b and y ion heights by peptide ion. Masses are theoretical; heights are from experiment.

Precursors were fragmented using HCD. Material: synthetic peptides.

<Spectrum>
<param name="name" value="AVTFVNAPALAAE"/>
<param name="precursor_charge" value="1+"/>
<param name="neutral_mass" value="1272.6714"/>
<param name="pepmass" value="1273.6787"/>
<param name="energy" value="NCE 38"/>
<productMz>148.060 171.113 219.098 272.160 290.135 403.219 419.229 474.256 518.297 571.309 632.340 642.346 703.377</productMz>
<relInt>131 552 315 999 79 79 434 13 92 184 53 26 118</relInt>
<ann>"y1" "b2" "y2" "b3" "y3" "y4" "b4" "y5" "b5" "y6" "b6" "y7" "b7"</ann>
</Spectrum>

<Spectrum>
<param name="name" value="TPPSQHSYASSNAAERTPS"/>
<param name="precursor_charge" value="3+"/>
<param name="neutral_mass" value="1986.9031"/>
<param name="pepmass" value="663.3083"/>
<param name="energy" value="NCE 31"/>
<productMz>199.108 203.103 296.160 304.150 324.659 330.669 366.188 368.175 423.209 449.706 460.251 466.725 485.225 510.241 511.251 528.741 572.257 589.294 627.291 629.278 648.310 660.331 664.797 700.315 731.368 735.342 739.337 803.366 842.887 845.411 846.882 893.411 895.409 898.405 932.443 943.935 969.442 1019.475 1056.474 1090.512 1143.506 1253.576 1257.549 1340.608 1477.667</productMz>
<relInt>619 370 30 50 30 30 30 90 50 80 210 20 150 20 50 80 40 519 20 110 40 999 130 80 519 50 80 10 80 310 60 80 879 50 180 60 60 200 30 130 30 60 10 80 20</relInt>
<ann>"b2" "y2" "b3" "y3" "b6^2" "y6^2" "y7^2" "b7^2" "y8^2" "b8^2" "y4" "y9^2" "b9^2" "y10^2" "b5" "b10^2" "b11^2" "y5" "y12^2" "b12^2" "b6" "y6" "b13^2" "b14^2" "y7" "b7" "y14^2" "y15^2" "b16^2" "y8" "y16^2" "b17^2" "y17^2" "b8" "y9" "y18^2" "b9" "y10" "b10" "y11" "b11" "y12" "b12" "y13" "y14"</ann>
</Spectrum>

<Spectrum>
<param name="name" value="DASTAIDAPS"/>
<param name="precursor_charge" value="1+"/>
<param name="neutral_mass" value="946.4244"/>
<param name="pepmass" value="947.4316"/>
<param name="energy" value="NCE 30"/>
<productMz>187.071 203.103 274.103 274.140 375.151 446.188 559.272 674.299 745.336</productMz>
<relInt>174 666 159 159 222 999 285 206 79</relInt>
<ann>"b2" "y2" "b3" "y3" "b4" "b5" "b6" "b7" "b8"</ann>
</Spectrum>

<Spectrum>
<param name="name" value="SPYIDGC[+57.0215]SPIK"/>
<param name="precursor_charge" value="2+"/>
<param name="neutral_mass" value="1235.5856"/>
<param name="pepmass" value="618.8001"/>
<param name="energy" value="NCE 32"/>
<productMz>147.113 185.092 260.197 348.155 357.250 444.282 461.239 526.758 575.284 576.266 604.312 661.334 776.361 793.319 880.351 889.445 1052.508 1149.561</productMz>
<relInt>110 500 30 559 330 130 70 10 240 40 40 410 999 20 20 649 440 10</relInt>
<ann>"y1" "b2" "y2" "b3" "y3" "y4" "b4" "y9^2" "y10^2" "b5" "y5" "y6" "y7" "b7" "b8" "y8" "y9" "y10"</ann>
</Spectrum>

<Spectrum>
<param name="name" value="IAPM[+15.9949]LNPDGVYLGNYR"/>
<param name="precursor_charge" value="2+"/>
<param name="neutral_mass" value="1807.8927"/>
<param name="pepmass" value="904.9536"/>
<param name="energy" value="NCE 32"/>
<productMz>175.119 185.128 282.181 338.182 429.217 509.247 542.301 577.285 622.331 656.344 785.394 812.893 848.412 884.462 941.484 1056.511 1153.564 1267.607 1380.691 1527.726</productMz>
<relInt>30 20 10 20 50 100 20 40 70 20 180 160 10 30 380 70 999 270 190 20</relInt>
<ann>"y1" "b2" "b3" "y2" "b4" "y4" "b5" "y10^2" "y5" "b6" "y6" "y14^2" "y15^2" "y7" "y8" "y9" "y10" "y11" "y12" "y13"</ann>
</Spectrum>

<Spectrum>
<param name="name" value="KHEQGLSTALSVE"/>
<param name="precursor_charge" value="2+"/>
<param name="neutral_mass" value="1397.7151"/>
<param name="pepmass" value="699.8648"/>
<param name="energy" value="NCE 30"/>
<productMz>148.060 247.129 266.161 334.161 347.188 390.704 395.204 441.227 447.245 476.746 523.262 533.288 576.804 580.284 626.338 693.368 706.362 780.400 881.448 952.485 1065.569 1152.601 1251.669 1270.627</productMz>
<relInt>790 935 145 306 32 48 81 210 129 838 161 516 999 32 193 354 32 193 145 677 644 500 48 32</relInt>
<ann>"y1" "y2" "b2" "y3" "b6^2" "b7^2" "b3" "b8^2" "y4" "b9^2" "b4" "b10^2" "b11^2" "b5" "b12^2" "b6" "y7" "b7" "b8" "b9" "b10" "b11" "b12" "y12"</ann>
</Spectrum>

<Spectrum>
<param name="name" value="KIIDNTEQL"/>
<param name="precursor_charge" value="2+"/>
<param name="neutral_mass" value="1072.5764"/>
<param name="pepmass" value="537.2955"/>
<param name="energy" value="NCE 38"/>
<productMz>132.102 242.186 260.160 355.270 470.297 584.340 685.388 814.430</productMz>
<relInt>999 147 262 491 475 229 360 426</relInt>
<ann>"y1" "b2" "y2" "b3" "b4" "b5" "b6" "b7"</ann>
</Spectrum>

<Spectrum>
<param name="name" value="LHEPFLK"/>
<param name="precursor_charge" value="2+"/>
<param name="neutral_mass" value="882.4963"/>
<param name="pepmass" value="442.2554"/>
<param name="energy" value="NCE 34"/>
<productMz>147.113 251.150 260.197 380.193 385.713 407.265 477.246 504.318 624.314 633.361 737.398 770.420</productMz>
<relInt>799 829 290 579 999 110 70 529 310 220 30 110</relInt>
<ann>"y1" "b2" "y2" "b3" "y6^2" "y3" "b4" "y4" "b5" "y5" "b6" "y6"</ann>
</Spectrum>

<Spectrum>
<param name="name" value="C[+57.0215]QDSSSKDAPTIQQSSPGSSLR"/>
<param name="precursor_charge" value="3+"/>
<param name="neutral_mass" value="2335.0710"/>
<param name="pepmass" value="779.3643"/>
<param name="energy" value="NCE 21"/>
<productMz>523.765 589.243 616.341 645.785 679.357 703.373 709.814 773.844 790.405 817.360 860.876 918.464 979.379 1046.522</productMz>
<relInt>250 250 999 250 500 500 749 999 749 500 500 749 250 500</relInt>
<ann>"y10^2" "b11^2" "y6" "b12^2" "y13^2" "y7" "b13^2" "b14^2" "y8" "b15^2" "b16^2" "y9" "b9" "y10"</ann>
</Spectrum>

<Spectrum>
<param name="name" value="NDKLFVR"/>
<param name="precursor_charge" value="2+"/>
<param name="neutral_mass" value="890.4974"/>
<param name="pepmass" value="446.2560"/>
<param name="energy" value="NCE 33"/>
<productMz>175.119 230.077 274.187 331.721 389.235 421.256 471.256 534.340 662.435</productMz>
<relInt>759 80 110 160 160 689 50 999 490</relInt>
<ann>"y1" "b2" "y2" "y5^2" "y6^2" "y3" "b4" "y4" "y5"</ann>
</Spectrum>

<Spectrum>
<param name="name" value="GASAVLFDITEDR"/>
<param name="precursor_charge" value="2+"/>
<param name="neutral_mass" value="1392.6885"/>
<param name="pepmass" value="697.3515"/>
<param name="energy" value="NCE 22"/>
<productMz>129.066 175.119 216.098 287.135 290.146 386.203 419.188 499.287 504.753 520.236 554.288 589.806 633.320 646.356 748.347 761.383 874.467 895.416 975.515 1008.500 1107.568 1178.605 1265.637</productMz>
<relInt>20 20 50 230 50 500 90 340 20 180 30 20 160 120 400 40 130 929 30 999 270 40 20</relInt>
<ann>"b2" "y1" "b3" "b4" "y2" "b5" "y3" "b6" "y8^2" "y4" "y9^2" "y10^2" "y5" "b7" "y6" "b8" "b9" "y7" "b10" "y8" "y9" "y10" "y11"</ann>
</Spectrum>

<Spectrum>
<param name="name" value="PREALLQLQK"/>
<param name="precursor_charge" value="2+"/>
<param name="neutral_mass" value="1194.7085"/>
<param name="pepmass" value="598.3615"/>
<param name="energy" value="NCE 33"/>
<productMz>147.113 254.161 275.171 340.708 388.255 404.737 454.241 461.279 516.314 567.325 629.398 680.409 808.468 921.552 942.562 1049.610</productMz>
<relInt>391 87 217 87 217 434 43 87 87 304 43 478 999 608 43 348</relInt>
<ann>"y1" "b2" "y2" "b6^2" "y3" "b7^2" "b4" "b8^2" "y4" "b5" "y5" "b6" "b7" "b8" "y8" "b9"</ann>
</Spectrum>